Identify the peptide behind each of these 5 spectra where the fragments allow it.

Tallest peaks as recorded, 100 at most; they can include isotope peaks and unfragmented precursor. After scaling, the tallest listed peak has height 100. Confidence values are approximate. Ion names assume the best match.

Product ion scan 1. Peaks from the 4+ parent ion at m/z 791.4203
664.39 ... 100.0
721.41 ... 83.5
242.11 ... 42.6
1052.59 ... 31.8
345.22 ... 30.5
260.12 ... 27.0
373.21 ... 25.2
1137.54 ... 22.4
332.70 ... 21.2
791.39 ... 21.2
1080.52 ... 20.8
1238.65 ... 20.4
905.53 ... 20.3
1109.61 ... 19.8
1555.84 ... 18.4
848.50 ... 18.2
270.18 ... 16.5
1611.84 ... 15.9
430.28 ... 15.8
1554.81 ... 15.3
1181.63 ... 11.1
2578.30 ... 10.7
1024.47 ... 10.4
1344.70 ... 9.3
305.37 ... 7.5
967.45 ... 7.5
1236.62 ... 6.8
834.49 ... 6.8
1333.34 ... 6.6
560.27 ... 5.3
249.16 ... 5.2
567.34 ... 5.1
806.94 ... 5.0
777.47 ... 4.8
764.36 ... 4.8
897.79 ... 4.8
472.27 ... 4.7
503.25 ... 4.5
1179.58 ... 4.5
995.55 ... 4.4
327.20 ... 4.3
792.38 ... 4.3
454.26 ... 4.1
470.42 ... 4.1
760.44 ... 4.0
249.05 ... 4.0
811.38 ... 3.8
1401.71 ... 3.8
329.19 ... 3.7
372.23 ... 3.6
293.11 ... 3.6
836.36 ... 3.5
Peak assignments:
* 242.11 = b3-H2O
* 260.12 = b3
* 270.18 = int. GIV
* 293.11 = int. YE
* 332.70 = y6++
* 373.21 = b4
* 430.28 = y4
* 454.26 = b5-H2O
* 472.27 = b5
* 503.25 = int. PIYE
* 560.27 = int. PIYEG
* 567.34 = y5
* 664.39 = y6
* 760.44 = y7-NH3
* 777.47 = y7
* 848.50 = y8
* 897.79 = y25+++
* 1052.59 = y10
* 1181.63 = y11
* 1344.70 = y12
* 1554.81 = y14
* 2578.30 = y24
Leading candidate: TTGIVLDSGDGVTH[Carbamidomethyl]VVPIYEGFALPHAIAR
Confidence: 0.25
Competing matches: TTGIVLD[Carbamidomethyl]SGDGVTHVVPIYEGFALPHAIAR, probability 0.05; TTGIVLDSGD[Carbamidomethyl]GVTHVVPIYEGFALPHAIAR, probability 0.05
Positional isomers that this scan does not fully resolve.
Observed mass: 3161.652 Da

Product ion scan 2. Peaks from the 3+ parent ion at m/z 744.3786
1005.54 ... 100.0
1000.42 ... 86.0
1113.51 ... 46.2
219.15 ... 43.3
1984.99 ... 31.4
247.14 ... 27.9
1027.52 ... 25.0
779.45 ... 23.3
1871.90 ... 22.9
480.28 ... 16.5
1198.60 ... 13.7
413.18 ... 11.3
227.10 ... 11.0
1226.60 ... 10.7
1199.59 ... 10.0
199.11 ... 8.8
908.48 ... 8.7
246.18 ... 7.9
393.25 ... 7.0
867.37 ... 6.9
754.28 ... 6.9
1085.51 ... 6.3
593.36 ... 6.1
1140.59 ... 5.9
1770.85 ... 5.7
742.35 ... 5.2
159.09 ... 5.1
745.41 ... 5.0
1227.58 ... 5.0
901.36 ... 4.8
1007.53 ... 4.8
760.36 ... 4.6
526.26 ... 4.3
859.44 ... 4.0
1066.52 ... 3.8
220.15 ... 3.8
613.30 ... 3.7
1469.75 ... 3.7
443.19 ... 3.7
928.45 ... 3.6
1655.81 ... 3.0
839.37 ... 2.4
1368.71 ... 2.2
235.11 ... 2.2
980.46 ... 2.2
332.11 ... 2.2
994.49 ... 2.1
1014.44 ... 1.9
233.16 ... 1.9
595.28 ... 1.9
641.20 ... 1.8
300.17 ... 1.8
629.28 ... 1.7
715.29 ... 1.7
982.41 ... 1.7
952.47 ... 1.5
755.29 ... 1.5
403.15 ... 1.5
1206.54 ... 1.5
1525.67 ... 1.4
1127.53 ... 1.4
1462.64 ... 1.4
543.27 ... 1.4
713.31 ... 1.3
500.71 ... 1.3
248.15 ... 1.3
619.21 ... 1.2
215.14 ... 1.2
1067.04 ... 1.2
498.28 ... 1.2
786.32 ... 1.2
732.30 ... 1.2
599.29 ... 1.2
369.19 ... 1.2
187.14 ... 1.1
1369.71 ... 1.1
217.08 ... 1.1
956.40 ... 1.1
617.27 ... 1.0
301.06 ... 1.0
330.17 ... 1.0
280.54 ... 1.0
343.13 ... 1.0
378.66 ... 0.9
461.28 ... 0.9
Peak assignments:
* 159.09 = W immonium
* 187.14 = int. IT-CO
* 199.11 = int. PE-CO
* 215.14 = int. IT
* 217.08 = int. TD
* 219.15 = a2
* 220.15 = a2 M+1
* 227.10 = int. PE
* 235.11 = int. SF
* 246.18 = y2
* 247.14 = b2
* 248.15 = b2 M+1
* 300.17 = int. WL
* 332.11 = int. TDD
* 393.25 = y3
* 403.15 = int. TDDA
* 413.18 = int. PEW
* 480.28 = y4
* 526.26 = int. IPEW
* 593.36 = y5
* 613.30 = int. PEWLS
* 760.36 = int. PEWLSF
* 779.45 = y6
* 908.48 = y7
* 982.41 = b9-H2O
* 1000.42 = b9
* 1005.54 = y8
* 1066.52 = y18++
* 1085.51 = a10
* 1113.51 = b10
* 1198.60 = a11
* 1226.60 = b11
* 1368.71 = y11
* 1369.71 = y11 M+1
* 1469.75 = y12
* 1655.81 = y14
* 1770.85 = y15
* 1871.90 = y16
* 1984.99 = y17
Leading candidate: VFITDDATDLIPEWLSFVK with a sodium ion in place of a proton (+21.982 Da); the site is not settled
Confidence: 0.90
Observed mass: 2230.114 Da

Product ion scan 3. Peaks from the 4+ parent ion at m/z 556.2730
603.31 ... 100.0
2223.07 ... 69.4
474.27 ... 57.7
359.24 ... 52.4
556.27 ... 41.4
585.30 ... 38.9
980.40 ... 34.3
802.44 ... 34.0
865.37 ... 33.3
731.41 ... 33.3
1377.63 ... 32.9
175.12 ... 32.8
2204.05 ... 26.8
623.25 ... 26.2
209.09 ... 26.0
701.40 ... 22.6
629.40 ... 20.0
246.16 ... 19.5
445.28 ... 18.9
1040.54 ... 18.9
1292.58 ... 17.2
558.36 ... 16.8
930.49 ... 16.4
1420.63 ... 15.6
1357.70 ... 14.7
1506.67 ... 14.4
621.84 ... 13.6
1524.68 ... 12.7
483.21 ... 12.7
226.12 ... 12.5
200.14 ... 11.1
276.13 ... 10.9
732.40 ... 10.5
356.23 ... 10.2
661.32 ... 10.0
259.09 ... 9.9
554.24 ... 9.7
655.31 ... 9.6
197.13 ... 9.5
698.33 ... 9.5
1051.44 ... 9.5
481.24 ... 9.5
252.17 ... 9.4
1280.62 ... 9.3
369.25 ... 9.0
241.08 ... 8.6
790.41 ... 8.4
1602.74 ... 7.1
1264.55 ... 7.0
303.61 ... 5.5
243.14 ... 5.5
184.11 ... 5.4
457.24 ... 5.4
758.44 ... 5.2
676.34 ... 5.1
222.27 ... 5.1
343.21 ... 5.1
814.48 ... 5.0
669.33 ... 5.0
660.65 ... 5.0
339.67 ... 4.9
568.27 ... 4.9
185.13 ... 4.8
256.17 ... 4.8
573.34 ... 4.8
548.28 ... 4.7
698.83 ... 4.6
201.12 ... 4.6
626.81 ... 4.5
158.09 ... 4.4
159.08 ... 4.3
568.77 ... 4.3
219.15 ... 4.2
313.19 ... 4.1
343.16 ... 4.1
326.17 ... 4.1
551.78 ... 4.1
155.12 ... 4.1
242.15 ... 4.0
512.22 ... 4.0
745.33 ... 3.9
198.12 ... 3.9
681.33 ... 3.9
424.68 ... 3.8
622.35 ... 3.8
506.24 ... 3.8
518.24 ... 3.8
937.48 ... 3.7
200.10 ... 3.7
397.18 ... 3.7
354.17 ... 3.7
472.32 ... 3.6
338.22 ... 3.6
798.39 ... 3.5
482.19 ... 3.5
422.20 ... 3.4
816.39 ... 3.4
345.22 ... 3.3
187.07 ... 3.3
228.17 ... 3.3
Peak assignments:
* 158.09 = y1-NH3
* 159.08 = int. DA-CO
* 175.12 = y1
* 185.13 = int. AL
* 187.07 = int. DA
* 200.10 = int. QA
* 200.14 = int. AK
* 226.12 = b2-NH3
* 242.15 = int. LQ
* 243.14 = b2
* 246.16 = y2
* 313.19 = int. ALQ
* 338.22 = b3-H2O
* 343.16 = int. LND
* 356.23 = b3
* 359.24 = y3
* 424.68 = b7-NH3++
* 457.24 = y4-NH3
* 474.27 = y4
* 482.19 = b8-NH3++
* 551.78 = precursor-H2O++++
* 556.27 = precursor++++
* 568.27 = b5-NH3
* 585.30 = b5
* 603.31 = y5
* 621.84 = y11++
* 660.65 = y17+++
* 731.41 = y6
* 802.44 = y7
* 865.37 = b7
* 930.49 = y8
* 980.40 = b8
* 1040.54 = y9-H2O
* 1051.44 = b9
* 1292.58 = b11
* 1357.70 = y12
* 1420.63 = b12
* 1506.67 = y13-H2O
* 1524.68 = y13
* 1602.74 = b14-NH3
Leading candidate: NKLNDLEDALQQAKEDLAR, carrying a calcium ion in place of two protons (+37.947 Da) at an undetermined site
Confidence: 0.90
Protein match: Keratin, type II cytoskeletal 1 (KRT1, P04264) | Species: Homo sapiens | Observed mass: 2221.063 Da

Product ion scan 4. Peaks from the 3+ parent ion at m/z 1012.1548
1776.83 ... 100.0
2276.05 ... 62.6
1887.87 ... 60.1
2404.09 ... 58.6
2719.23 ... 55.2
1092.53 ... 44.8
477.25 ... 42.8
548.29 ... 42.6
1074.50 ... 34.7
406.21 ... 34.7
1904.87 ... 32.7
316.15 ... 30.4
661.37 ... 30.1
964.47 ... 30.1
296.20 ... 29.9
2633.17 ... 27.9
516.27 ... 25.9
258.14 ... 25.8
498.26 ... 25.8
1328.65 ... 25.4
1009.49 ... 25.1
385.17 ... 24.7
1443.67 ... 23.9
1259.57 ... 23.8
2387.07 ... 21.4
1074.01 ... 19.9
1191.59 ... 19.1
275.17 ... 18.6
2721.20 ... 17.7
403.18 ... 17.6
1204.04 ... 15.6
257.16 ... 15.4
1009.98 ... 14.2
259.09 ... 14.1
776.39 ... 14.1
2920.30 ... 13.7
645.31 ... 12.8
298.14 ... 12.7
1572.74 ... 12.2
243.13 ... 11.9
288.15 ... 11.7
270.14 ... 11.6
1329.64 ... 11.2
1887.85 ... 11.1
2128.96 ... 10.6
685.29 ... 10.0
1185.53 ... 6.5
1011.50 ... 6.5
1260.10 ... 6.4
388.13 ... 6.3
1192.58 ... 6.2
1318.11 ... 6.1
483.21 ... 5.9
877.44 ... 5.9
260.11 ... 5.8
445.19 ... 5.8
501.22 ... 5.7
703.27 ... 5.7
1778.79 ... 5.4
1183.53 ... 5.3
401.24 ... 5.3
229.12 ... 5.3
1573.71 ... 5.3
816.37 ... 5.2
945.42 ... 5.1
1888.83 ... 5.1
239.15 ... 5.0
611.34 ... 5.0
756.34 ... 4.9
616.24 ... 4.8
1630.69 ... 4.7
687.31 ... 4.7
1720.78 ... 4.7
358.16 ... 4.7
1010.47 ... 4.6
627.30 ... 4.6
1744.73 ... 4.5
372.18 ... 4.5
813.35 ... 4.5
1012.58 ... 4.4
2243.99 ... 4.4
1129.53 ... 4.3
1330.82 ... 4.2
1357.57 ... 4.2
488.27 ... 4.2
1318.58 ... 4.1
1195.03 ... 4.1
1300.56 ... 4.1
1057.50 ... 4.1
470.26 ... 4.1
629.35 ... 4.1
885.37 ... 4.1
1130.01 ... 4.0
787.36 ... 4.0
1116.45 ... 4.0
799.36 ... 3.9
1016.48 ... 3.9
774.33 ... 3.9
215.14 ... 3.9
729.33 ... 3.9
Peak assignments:
* 215.14 = int. LE-CO
* 229.12 = int. DL
* 243.13 = int. LE
* 257.16 = y2-H2O
* 258.14 = y2-NH3
* 259.09 = int. EE
* 260.11 = int. MQ
* 270.14 = int. SLS-H2O
* 275.17 = y2
* 288.15 = int. SLS
* 296.20 = b3-H2O
* 298.14 = int. LSD-H2O
* 316.15 = int. LSD
* 358.16 = int. DLE
* 372.18 = int. LEE
* 388.13 = int. EEE
* 401.24 = b4
* 403.18 = int. SLSD
* 406.21 = y3
* 445.19 = int. SDLE
* 477.25 = y4
* 488.27 = a5
* 498.26 = b5-H2O
* 501.22 = int. LEEE
* 516.27 = b5
* 548.29 = y5
* 611.34 = b6-H2O
* 629.35 = b6
* 661.37 = y6
* 776.39 = y7
* 877.44 = y8
* 964.47 = y9
* 1009.49 = y18++
* 1016.48 = b9
* 1074.01 = y19++
* 1074.50 = y19++ M+1
* 1092.53 = y10
* 1129.53 = b20++
* 1130.01 = y20-NH3++
* 1191.59 = y11
* 1259.57 = y22++
* 1328.65 = y12
* 1443.67 = y13
* 1572.74 = y14
* 1573.71 = b14-NH3
* 1776.83 = y16
* 1887.85 = y17-NH3
* 1888.83 = y17-NH3 M+1
* 1904.87 = y17
* 2128.96 = y19-H2O
* 2276.05 = y20
* 2387.07 = y21-H2O
* 2633.17 = y23
* 2920.30 = y26
Leading candidate: ISLSDLEEEIQGFEDHVQSTDIAAMQK as its M+1 isotope
Confidence: 0.99
Modifications: none | Chemical formula: C129H205N33O49S | Explained intensity: 70% | Protein match: Elongation factor 1-beta (BJF96_g4821, A0A2J8CWZ0) | Species: Verticillium dahliae | Observed mass: 3033.443 Da (M+1 peak)

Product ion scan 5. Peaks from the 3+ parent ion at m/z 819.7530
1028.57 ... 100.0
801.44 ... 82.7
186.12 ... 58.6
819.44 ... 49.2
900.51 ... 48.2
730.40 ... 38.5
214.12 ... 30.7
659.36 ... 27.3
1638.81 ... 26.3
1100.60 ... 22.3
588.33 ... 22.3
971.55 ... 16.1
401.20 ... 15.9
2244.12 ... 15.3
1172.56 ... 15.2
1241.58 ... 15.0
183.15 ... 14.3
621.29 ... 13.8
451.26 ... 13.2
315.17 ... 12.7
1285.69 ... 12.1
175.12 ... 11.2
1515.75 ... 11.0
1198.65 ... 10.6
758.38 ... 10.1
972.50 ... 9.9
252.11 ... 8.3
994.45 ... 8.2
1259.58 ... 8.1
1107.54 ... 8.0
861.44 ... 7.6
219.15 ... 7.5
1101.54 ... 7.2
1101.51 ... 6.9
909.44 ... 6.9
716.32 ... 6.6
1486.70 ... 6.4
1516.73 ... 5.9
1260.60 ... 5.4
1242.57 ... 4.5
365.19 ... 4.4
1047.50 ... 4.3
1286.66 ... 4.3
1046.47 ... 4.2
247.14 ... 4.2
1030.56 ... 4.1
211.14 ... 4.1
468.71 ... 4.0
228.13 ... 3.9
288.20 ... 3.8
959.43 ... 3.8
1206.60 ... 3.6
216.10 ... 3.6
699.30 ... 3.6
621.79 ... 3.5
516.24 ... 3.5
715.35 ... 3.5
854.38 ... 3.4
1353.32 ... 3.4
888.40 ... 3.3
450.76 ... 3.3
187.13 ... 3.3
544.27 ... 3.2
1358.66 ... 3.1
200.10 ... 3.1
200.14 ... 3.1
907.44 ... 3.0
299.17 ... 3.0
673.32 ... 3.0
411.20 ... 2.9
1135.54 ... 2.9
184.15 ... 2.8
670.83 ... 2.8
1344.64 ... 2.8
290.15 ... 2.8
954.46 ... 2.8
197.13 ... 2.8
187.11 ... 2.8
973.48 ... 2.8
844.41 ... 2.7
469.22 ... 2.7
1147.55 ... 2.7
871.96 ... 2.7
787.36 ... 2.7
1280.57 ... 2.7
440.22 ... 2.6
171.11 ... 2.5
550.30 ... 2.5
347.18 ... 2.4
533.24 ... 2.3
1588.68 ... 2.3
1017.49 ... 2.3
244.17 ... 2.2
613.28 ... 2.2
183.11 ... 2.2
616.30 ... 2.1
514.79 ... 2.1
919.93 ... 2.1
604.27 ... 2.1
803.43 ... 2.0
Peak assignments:
* 171.11 = int. VA
* 175.12 = y1
* 186.12 = a2
* 187.11 = int. SV
* 187.13 = a2 M+1
* 200.10 = int. AGA
* 214.12 = b2
* 216.10 = int. TN
* 228.13 = int. VAG
* 288.20 = y2
* 299.17 = int. VAGA
* 315.17 = b3
* 411.20 = b4-H2O
* 450.76 = y8++
* 451.26 = y3
* 514.79 = y10++
* 516.24 = b5
* 550.30 = y11++
* 588.33 = y4
* 621.29 = b12-H2O++
* 621.79 = b12-NH3++
* 659.36 = y5
* 670.83 = b13-H2O++
* 699.30 = b7-NH3
* 715.35 = b14++
* 716.32 = b7
* 730.40 = y6
* 801.44 = y7
* 844.41 = b8
* 900.51 = y8
* 954.46 = b9-H2O
* 971.55 = y9
* 1028.57 = y10
* 1101.51 = b10
* 1172.56 = b11
* 1241.58 = b12-H2O
* 1259.58 = b12
* 1285.69 = y13
* 1358.66 = b13
* 1486.70 = b15
* 1638.81 = b17-H2O
* 2244.12 = y22
Leading candidate: [Carbamidomethyl]-GVTNSAEKQEASVAGAVAAAHYIR
Confidence: 0.70
Observed mass: 2456.237 Da

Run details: Sample organism: Verticillium dahliae JR2. Mycelium grown 72 h in potato dextrose medium; lysate GFP-Trap pull-down, glycine elution, chloroform-methanol precipitation, RapiGest, trypsin digestion, StageTip cleanup; nanoLC on PepMap C18 50 cm column, Q Exactive HF, HCD, label-free quantification. Proteins were subjected to digestion with trypsin. Instrument used: Q Exactive HF. The peak lists were processed by MaxQuant, which moves fragments of known charge to their 1+ m/z.